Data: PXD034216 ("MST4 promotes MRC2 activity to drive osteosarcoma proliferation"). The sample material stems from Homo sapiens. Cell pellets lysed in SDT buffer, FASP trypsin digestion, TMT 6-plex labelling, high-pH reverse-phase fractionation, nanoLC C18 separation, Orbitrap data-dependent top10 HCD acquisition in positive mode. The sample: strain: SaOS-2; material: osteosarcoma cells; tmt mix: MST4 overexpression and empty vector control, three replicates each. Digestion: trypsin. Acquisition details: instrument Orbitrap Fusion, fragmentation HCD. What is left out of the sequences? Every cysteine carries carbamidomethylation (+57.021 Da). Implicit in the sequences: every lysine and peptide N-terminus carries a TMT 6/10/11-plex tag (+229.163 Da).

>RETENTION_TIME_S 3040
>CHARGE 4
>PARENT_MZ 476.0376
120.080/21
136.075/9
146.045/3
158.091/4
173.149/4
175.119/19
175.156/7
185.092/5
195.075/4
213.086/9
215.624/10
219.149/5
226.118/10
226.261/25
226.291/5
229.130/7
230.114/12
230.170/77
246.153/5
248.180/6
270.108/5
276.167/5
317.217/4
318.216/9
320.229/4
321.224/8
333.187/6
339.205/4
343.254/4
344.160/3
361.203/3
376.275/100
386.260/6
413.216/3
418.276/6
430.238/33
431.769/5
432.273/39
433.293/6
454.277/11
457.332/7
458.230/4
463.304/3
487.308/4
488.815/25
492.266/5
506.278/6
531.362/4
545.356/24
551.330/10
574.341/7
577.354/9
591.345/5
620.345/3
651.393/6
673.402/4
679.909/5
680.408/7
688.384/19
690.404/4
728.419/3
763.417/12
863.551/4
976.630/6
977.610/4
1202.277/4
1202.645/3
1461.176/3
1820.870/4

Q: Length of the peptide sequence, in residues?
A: Residues: 13.

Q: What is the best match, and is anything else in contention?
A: KFEILPDGLPSAR 99%

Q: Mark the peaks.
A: 175.12 y1; 246.15 y2; 333.19 y3; 430.24 y4; 215.62 y4++; 863.55 b3; 432.27 b3++; 976.63 b4; 488.82 b4++; 545.36 b5++; 651.39 b7++; 679.91 b8++; 158.09 y1-NH3; 229.13 y2-NH3; 413.22 y4-NH3; 270.11 int. PDG; 120.08 F immonium; 230.17 cleaved tag; 680.41 b8++ M+1

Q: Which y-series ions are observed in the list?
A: y1, y2, y3 and y4.

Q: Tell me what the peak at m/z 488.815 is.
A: The peak at m/z 488.815 is b4++: the first 4 residues (KFEI), charge 2+.

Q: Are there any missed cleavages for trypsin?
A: Yes, 1; the enzyme did not cut after K1.

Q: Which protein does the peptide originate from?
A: FERM domain-containing protein 6 (FRMD6, Q96NE9), residues 286 to 298.